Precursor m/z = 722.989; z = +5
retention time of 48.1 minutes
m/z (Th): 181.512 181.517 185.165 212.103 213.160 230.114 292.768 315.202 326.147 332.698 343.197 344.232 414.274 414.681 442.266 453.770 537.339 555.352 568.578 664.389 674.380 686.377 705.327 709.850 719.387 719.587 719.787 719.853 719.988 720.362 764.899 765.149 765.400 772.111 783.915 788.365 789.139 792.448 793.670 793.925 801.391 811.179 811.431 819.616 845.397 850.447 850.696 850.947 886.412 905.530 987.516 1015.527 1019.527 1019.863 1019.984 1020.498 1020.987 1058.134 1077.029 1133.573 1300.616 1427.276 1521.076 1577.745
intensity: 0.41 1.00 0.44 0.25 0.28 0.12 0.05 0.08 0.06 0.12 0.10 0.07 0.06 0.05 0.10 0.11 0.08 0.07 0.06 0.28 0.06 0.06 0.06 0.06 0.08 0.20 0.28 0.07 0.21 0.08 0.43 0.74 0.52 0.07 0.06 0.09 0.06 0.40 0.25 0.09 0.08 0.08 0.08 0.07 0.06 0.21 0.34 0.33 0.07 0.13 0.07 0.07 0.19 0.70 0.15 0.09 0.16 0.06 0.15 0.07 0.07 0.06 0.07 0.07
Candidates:
- LVGTAIPPEFHNAIEKGFAEAANSGALIGAPVHGVR: 0.60
Precursor neutral mass: 3609.909 Da
Ion assignments: a2 185.17, int GTA-H2O 212.10, b2 213.16, int GTA 230.11, y6++ 332.70, int GTAI 343.20, a5 414.27, b5 442.27, b6-H2O 537.34, b6 555.35, y6 664.39, y14++ 674.38, precursor-H2O^5 719.39, precursor-NH3^5 719.59, precursor-NH3^5 isotope 719.79, precursor-NH3^5 2nd isotope 719.99, y8 792.45, b16-NH3++ 850.95, y9 905.53, b31+++ 1015.53, y30+++ 1019.53

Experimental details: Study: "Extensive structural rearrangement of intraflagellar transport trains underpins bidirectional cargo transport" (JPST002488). The biological material was derived from Chlamydomonas reinhardtii. Experimental condition: strain: CC-4422 (dhc1b-3, mt+); genotype: dhc1b-3 temperature-sensitive dynein-2 heavy chain mutant; material: cilia; treatment: 34 °C for 10 hours, in situ DSSO cross-linking; medium: Tris-acetate-phosphate (TAP); extract: DSSO cross-linked peptides, size exclusion chromatography fraction; fraction: SEC B2. Proteolysis: trypsin. The data come from Orbitrap Eclipse.